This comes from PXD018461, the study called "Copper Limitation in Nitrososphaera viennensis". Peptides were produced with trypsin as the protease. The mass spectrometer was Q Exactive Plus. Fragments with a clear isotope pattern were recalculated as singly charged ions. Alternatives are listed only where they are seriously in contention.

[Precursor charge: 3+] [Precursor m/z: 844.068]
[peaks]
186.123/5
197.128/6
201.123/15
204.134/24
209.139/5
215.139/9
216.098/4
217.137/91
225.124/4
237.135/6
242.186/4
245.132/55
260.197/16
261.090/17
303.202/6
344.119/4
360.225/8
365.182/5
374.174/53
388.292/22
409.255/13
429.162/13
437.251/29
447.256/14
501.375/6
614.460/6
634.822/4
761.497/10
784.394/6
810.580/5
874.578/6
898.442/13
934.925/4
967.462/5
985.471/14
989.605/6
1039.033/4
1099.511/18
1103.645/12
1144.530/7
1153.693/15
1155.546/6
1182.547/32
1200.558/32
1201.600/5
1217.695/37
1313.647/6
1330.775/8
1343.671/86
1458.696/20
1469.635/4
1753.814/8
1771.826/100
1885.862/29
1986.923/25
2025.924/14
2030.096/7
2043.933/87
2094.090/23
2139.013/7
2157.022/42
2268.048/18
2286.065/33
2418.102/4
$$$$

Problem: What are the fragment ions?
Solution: 204.134 y2, 303.202 y3, 360.225 y4, 447.256 y5, 1343.671 y12, 1458.696 y13, 1771.826 y16, 1885.862 y17, 1986.923 y18, 2043.933 y19, 2157.022 y20, 2286.065 y21, 245.132 b2, 374.174 b3, 186.123 y2-H2O, 1753.814 y16-H2O, 934.925 y17-NH3 2+, 2025.924 y19-H2O, 2139.013 y20-H2O, 2268.048 y21-H2O, 217.137 a2, 216.098 int(TN), 261.090 int(ME), 429.162 int(PTDD)

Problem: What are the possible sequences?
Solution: {"LMELGTNPTDDPARWEQESGVGK": "99%"}

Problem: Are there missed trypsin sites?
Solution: 1; cleavage was missed after R14.

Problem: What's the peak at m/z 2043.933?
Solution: That's y19 at m/z 2043.933, in other words the last 19 residues (GTNPTDDPARWEQESGVGK), charge 1+.

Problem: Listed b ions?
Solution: b2 and b3.